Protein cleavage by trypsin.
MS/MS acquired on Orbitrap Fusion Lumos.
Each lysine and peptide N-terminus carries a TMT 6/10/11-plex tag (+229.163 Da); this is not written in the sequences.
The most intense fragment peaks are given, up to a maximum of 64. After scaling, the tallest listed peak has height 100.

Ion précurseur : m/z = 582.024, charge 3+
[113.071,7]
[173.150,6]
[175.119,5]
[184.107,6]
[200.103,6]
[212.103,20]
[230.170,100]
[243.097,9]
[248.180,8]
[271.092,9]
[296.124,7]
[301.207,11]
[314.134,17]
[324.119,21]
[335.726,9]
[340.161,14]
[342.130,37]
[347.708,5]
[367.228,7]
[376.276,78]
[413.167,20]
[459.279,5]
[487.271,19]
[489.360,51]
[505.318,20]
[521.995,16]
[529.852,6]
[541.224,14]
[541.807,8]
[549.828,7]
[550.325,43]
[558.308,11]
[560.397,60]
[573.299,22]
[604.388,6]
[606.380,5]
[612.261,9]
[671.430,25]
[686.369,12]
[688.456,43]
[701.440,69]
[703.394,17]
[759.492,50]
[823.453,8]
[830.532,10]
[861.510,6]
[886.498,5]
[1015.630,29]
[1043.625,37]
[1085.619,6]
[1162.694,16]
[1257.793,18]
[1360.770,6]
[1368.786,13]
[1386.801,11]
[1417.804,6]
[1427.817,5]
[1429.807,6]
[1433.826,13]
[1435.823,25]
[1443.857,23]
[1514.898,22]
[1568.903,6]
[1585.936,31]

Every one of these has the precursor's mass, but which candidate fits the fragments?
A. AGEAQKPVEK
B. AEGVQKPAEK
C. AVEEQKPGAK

A, AGEAQKPVEK. Count of matched b and y ions: 13 for A, 7 for B and 4 for C.

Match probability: 99%
Peak assignments: 230.170 whole tag, 301.207 b1, 376.276 y1, 459.279 a3, 487.271 b3, 505.318 y2, 529.852 y5²⁺, 558.308 b4, 604.388 y3, 686.369 b5, 701.440 y4, 1015.630 a6, 1043.625 b6, 1257.793 y7, 1368.786 b9, 1443.857 y9